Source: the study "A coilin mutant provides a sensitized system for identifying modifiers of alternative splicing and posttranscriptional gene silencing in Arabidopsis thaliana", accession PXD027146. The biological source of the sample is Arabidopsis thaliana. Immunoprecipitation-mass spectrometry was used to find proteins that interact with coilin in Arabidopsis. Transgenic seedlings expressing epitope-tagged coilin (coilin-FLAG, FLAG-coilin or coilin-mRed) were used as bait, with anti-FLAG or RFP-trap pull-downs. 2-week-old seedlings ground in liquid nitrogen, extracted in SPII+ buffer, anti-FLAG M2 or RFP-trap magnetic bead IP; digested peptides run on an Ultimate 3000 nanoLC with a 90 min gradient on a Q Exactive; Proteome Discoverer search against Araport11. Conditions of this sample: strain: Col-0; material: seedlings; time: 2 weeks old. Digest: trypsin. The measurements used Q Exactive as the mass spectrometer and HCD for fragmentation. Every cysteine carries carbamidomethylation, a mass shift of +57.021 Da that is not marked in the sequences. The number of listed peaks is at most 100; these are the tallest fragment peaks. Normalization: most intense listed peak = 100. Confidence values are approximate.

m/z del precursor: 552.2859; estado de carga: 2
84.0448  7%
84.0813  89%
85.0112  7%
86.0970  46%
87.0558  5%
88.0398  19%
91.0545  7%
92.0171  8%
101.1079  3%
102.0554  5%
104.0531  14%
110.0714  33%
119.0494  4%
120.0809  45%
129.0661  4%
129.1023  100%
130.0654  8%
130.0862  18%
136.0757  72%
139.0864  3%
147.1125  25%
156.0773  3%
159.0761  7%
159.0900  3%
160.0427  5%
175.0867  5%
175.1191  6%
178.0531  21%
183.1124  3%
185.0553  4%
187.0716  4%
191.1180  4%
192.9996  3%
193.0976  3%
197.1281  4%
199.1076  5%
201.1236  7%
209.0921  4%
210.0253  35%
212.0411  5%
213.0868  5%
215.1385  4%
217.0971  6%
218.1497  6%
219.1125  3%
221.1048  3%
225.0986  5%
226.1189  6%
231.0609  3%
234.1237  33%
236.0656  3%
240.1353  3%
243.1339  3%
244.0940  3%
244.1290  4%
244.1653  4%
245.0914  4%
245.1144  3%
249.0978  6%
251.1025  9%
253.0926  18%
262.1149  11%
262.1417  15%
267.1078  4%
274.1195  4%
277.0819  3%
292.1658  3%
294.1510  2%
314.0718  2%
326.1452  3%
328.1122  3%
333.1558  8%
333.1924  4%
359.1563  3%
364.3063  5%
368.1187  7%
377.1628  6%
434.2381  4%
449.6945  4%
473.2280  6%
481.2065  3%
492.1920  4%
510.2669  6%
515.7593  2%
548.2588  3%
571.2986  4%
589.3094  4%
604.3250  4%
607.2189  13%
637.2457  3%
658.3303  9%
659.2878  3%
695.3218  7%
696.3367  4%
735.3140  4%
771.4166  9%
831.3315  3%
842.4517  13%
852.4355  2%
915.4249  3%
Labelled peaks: 147.1125 is y1 +K, 333.1924 is y2 +W, 434.2381 is y3 +T, 571.2986 is y4 +H, 658.3303 is y5 +S, 771.4166 is y6 +L, 842.4517 is y7 +A, 333.1558 is b3 +NFA, 129.1023 is y1-H2O, 130.0862 is y1-NH3, 245.0914 is b2-NH3, 87.0558 is a1, 234.1237 is a2, 326.1452 is internal SHT, 84.0813 is imm(K-NH3), 86.0970 is imm(L/I), 101.1079 is imm(K), 110.0714 is imm(H), 120.0809 is imm(F), 159.0900 is imm(W)
Likeliest peptide: NFALSHTWK
How sure: 99%
Modifications: none; Share of listed intensity explained: 47%; Bonds covered: 7 of 8; Neutral mass: 1102.557 Da